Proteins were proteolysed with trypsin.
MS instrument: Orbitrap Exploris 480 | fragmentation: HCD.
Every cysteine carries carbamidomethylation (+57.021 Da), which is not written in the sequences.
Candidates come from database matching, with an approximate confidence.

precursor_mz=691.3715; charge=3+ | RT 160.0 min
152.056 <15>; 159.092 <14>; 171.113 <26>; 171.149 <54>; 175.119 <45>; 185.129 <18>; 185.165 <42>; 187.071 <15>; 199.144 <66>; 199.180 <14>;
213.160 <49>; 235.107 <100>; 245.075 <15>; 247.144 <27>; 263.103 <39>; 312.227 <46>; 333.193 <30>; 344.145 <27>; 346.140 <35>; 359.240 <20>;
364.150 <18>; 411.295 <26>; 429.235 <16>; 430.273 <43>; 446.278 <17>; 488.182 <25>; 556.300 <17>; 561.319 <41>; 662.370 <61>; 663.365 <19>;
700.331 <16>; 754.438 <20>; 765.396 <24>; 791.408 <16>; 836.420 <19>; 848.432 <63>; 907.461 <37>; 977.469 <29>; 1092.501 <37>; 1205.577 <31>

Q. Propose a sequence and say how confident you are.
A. VVLVLDDILDEGETMAAIR
Match probability: 0.99

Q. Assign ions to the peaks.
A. a2 = 171.149 | y1 = 175.119 | AI internal = 185.129 | VL-CO internal = 185.165 | EG internal = 187.071 | b2 = 199.144 | VL internal = 213.160 | DE internal = 245.075 | b3 = 312.227 | LDD internal = 344.145 | y3 = 359.240 | b4 = 411.295 | y4 = 430.273 | y5 = 561.319 | y6 = 662.370 | b7 = 754.438 | y7 = 791.408 | y8 = 848.432 | y9 = 977.469 | y10 = 1092.501 | y11 = 1205.577

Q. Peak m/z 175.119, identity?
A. The identity of the m/z 175.119 peak is y1: the last residue (R), charge 1+.